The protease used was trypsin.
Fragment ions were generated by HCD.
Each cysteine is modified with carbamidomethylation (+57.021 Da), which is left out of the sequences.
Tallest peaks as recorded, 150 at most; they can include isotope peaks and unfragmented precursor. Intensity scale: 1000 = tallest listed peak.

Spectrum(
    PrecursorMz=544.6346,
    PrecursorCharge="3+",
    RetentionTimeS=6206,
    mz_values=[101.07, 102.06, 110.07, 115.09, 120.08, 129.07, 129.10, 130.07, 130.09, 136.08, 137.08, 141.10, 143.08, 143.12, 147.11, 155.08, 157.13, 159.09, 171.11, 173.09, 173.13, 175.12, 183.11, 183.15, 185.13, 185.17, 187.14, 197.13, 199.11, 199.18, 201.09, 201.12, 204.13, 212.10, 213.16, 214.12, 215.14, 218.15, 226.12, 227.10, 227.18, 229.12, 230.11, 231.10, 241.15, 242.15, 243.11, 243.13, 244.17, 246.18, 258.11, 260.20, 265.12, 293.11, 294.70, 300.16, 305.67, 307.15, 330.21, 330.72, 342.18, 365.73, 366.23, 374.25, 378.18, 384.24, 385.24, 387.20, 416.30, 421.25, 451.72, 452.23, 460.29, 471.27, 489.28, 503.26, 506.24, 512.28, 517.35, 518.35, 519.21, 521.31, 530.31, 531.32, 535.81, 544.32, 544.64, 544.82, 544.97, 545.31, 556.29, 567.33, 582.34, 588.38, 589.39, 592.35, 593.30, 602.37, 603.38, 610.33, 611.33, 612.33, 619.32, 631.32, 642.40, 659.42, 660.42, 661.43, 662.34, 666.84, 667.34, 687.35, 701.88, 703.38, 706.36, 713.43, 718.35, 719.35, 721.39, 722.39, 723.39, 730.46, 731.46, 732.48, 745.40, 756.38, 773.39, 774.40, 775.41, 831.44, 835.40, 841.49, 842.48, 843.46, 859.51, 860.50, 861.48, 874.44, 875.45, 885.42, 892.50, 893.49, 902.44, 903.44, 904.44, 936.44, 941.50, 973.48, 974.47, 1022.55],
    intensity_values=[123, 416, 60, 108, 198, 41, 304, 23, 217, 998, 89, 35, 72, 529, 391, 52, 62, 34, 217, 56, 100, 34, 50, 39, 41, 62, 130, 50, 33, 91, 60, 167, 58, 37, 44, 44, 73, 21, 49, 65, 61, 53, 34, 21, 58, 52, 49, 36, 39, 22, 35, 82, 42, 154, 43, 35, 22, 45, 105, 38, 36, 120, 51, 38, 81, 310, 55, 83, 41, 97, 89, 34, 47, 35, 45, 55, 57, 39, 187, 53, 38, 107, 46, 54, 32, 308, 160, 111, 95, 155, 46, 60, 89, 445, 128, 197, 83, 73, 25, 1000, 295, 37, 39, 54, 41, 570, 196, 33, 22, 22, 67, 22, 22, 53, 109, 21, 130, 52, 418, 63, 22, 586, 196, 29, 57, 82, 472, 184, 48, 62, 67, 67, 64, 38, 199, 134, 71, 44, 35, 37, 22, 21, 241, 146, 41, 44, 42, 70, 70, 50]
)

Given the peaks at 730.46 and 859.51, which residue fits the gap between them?
Peak-to-peak difference 129.05; matches glutamate (E), residue mass 129.04.

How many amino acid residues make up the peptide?
It contains 14 residues.

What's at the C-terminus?
Lysine [K].

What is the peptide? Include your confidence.
(carb)-RLAPEYEAAATRLK 0.99

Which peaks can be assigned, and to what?
| m/z | ion |
|---|---|
| 102.06 | E immonium |
| 115.09 | int. AA-28 |
| 129.10 | y1-18 |
| 130.09 | y1-17 |
| 136.08 | Y immonium |
| 137.08 | Y immonium M+1 |
| 143.08 | int. AA |
| 147.11 | y1 |
| 155.08 | int. AT-18 |
| 157.13 | int. LA-28 |
| 173.09 | int. AT |
| 185.13 | int. LA |
| 199.11 | int. PE-28 |
| 201.09 | int. EA |
| 214.12 | int. AAA |
| 227.10 | int. PE |
| 241.15 | b4(2+) |
| 260.20 | y2 |
| 265.12 | int. EY-28 |
| 293.11 | int. EY |
| 294.70 | y5(2+) |
| 305.67 | b5(2+) |
| 330.21 | y6(2+) |
| 330.72 | y6(2+) M+1 |
| 365.73 | y7(2+) |
| 366.23 | y7(2+) M+1 |
| 384.24 | b3 |
| 385.24 | b3 M+1 |
| 387.20 | b6(2+) |
| 416.30 | y3 |
| 421.25 | y8-18(2+) |
| 451.72 | b7(2+) |
| 452.23 | b7(2+) M+1 |
| 517.35 | y4 |
| 518.35 | y4 M+1 |
| 519.21 | int. PEYE |
| 544.64 | precursor(3+) |
| 544.97 | precursor(3+) M+1 |
| 582.34 | a5 |
| 588.38 | y5 |
| 589.39 | y5 M+1 |
| 610.33 | b5 |
| 611.33 | b5 M+1 |
| 612.33 | b5 M+2 |
| 642.40 | y6-17 |
| 659.42 | y6 |
| 660.42 | y6 M+1 |
| 661.43 | y6 M+2 |
| 713.43 | y7-17 |
| 730.46 | y7 |
| 731.46 | y7 M+1 |
| 745.40 | a6 |
| 773.39 | b6 |
| 774.40 | b6 M+1 |
| 775.41 | b6 M+2 |
| 841.49 | y8-18 |
| 842.48 | y8-17 |
| 859.51 | y8 |
| 902.44 | b7 |
| 903.44 | b7 M+1 |
| 904.44 | b7 M+2 |
| 973.48 | b8 |

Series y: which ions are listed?
y1, y2, y3, y4, y5, y6, y7 and y8.

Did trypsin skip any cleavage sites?
Missed cleavages: 2; C-terminal to R1 and R12.

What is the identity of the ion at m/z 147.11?
The peak at m/z 147.11 comes from y1, that is, the last residue (K), charge 1+.

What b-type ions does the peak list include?
b3, b4, b5, b6, b7 and b8.